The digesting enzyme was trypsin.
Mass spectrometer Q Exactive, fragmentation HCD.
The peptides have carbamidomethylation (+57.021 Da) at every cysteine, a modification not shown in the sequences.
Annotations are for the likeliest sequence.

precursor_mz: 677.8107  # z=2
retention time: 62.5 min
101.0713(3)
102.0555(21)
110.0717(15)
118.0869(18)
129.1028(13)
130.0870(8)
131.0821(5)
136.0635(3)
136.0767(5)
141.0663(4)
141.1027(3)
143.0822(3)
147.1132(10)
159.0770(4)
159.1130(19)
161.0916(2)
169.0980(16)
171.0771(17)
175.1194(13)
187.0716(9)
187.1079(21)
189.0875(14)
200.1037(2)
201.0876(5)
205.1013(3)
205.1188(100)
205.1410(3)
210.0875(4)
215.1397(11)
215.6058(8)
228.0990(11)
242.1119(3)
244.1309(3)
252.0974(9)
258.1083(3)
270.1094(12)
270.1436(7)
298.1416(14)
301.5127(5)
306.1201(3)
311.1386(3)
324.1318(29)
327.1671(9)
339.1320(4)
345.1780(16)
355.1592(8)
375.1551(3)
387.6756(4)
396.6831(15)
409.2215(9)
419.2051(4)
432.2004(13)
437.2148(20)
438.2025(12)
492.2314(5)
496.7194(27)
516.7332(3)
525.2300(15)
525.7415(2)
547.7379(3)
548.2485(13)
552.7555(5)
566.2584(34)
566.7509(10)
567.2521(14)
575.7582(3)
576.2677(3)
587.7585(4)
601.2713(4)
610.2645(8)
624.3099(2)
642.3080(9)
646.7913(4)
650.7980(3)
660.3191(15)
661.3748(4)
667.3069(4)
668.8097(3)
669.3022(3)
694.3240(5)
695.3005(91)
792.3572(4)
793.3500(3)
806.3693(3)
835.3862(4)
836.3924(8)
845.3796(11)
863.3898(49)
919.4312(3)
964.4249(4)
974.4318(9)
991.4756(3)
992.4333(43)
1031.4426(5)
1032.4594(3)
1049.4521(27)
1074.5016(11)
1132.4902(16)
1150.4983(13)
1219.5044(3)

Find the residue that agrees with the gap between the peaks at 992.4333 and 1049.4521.
The difference is 57.0188, which corresponds to glycine (G), residue mass 57.0215.

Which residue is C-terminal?
Valine [V].

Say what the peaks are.
118.0869 y1
205.1188 y2
492.2314 y5
660.3191 y7
187.0716 b2
324.1318 b3
437.2148 b4
566.2584 b5
695.3005 b6
792.3572 b7
396.6831 b7 2+
863.3898 b8
432.2004 b8 2+
992.4333 b9
496.7194 b9 2+
1049.4521 b10
525.2300 b10 2+
1150.4983 b11
575.7582 b11 2+
187.1079 y2-H2O
345.1780 y4-H2O
642.3080 y7-H2O
576.2677 y11-NH3 2+
306.1201 b3-H2O
419.2051 b4-H2O
548.2485 b5-H2O
387.6756 b7-H2O 2+
845.3796 b8-H2O
974.4318 b9-H2O
1031.4426 b10-H2O
1132.4902 b11-H2O
566.7509 b11-H2O 2+
610.2645 b12-H2O 2+
102.0555 a1
159.0770 a2
409.2215 a4
667.3069 a6
668.8097 parent-H2O 2+
669.3022 parent-NH3 2+
141.1027 int PA-CO
161.0916 int TS-CO
169.0980 int PA
171.0771 int TS-H2O
189.0875 int TS
201.0876 int AE
258.1083 int AEG
298.1416 int Q[Deamidated]PA
355.1592 int PAEG
110.0717 imm H
567.2521 b11-H2O 2+ M+1

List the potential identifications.
1. EGHLEQ[Deamidated]PAEGTSV, probability 0.99